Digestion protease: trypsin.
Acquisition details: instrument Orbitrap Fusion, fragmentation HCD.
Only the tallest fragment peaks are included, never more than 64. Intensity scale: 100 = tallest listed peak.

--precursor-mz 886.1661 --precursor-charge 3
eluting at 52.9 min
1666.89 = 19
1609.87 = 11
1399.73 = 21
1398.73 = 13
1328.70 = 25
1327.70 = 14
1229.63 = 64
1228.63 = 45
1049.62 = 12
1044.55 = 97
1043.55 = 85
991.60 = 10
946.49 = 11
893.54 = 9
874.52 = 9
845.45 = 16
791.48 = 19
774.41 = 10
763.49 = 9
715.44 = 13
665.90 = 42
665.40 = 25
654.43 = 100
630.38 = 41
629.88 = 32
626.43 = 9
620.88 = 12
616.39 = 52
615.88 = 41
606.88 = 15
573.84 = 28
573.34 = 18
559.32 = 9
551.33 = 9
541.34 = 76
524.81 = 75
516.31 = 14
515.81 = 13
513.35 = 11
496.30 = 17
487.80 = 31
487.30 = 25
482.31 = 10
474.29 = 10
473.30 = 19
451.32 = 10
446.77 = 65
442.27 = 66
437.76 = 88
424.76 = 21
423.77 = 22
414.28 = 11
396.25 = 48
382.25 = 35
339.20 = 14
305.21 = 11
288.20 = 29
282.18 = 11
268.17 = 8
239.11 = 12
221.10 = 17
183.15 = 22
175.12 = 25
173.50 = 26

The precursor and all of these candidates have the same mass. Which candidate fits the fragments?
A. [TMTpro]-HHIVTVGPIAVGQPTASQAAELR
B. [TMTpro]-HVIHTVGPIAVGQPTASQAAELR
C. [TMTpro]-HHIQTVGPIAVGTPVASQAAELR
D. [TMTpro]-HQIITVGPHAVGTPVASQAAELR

B
Matched b and y ion counts: 20 for A, 22 for B, 6 for C and 6 for D.

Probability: 99%
Peak annotations:
175.12 → y_1
288.20 → y_2
559.32 → y_5
774.41 → y_7
845.45 → y_8
946.49 → y_9
1043.55 → y_10
1228.63 → y_12
1327.70 → y_13
1398.73 → y_14
442.27 → b_1
541.34 → b_2
654.43 → b_3
791.48 → b_4
396.25 → b_4++
446.77 → b_5++
991.60 → b_6
496.30 → b_6++
524.81 → b_7++
573.34 → b_8++
629.88 → b_9++
665.40 → b_10++
874.52 → b_5-H2O
437.76 → b_5-H2O++
487.30 → b_6-H2O++
515.81 → b_7-H2O++
620.88 → b_9-H2O++
414.28 → a_1
513.35 → a_2
626.43 → a_3
763.49 → a_4
221.10 → HT-H2O internal
239.11 → HT internal
268.17 → GPI internal
282.18 → PIA internal
339.20 → GPIA internal
305.21 → cleaved tag
516.31 → b_7-H2O++ isotope
630.38 → b_9++ isotope
1044.55 → y_10 isotope
1229.63 → y_12 isotope
1399.73 → y_14 isotope